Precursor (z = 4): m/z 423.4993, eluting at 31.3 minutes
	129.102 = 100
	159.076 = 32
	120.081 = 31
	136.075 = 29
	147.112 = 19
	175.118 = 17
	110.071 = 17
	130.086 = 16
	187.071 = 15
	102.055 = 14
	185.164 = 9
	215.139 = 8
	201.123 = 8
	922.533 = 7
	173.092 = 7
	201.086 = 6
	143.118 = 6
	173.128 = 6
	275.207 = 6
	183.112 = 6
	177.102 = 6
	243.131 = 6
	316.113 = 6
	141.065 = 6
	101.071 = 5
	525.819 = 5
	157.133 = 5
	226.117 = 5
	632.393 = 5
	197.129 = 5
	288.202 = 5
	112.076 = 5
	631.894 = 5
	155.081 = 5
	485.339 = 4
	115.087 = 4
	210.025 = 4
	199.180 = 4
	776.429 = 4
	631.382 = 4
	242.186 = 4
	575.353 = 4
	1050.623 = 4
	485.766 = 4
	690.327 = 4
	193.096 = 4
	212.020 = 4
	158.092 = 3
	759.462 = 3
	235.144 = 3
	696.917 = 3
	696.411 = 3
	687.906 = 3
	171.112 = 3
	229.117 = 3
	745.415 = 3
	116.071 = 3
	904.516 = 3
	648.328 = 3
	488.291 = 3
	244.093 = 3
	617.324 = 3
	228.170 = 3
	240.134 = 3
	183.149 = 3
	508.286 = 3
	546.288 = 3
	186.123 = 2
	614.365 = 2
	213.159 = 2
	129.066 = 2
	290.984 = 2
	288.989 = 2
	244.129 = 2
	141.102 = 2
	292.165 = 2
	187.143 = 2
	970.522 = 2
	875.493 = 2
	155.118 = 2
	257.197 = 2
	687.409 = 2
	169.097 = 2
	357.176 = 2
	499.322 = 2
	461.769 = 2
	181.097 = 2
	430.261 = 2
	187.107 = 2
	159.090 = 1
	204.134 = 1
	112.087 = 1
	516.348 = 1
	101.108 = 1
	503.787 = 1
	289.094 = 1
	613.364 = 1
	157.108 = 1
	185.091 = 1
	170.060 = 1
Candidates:
1. LDAELVKYKDQIKK | 99%
PTMs: none
Peak identities:
147.112	y1
275.207	y2
516.348	y4
631.382	y5
759.462	y6
922.533	y7
461.769	y7^2+
1050.623	y8
525.819	y8^2+
575.353	y9^2+
631.894	y10^2+
696.411	y11^2+
488.291	y12^3+
229.117	b2
129.102	y1-H2O
130.086	y1-NH3
257.197	y2-H2O
499.322	y4-NH3
613.364	y5-H2O
904.516	y7-H2O
687.409	y11-H2O^2+
687.906	y11-NH3^2+
201.123	a2
316.113	internal DAE
357.176	internal DQI
101.071	imm(Q)
101.108	imm(K)
102.055	imm(E)
136.075	imm(Y)
632.393	y10^2+ M+1
696.917	y11^2+ M+1

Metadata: The material is from Homo sapiens. Conditions of this sample: material: peripheral blood mononuclear cells; treatment: inflammatory stimulation plus dexamethasone; extract: cytoplasmic proteins. The proteins underwent trypsin digestion. Fragmentation type: HCD.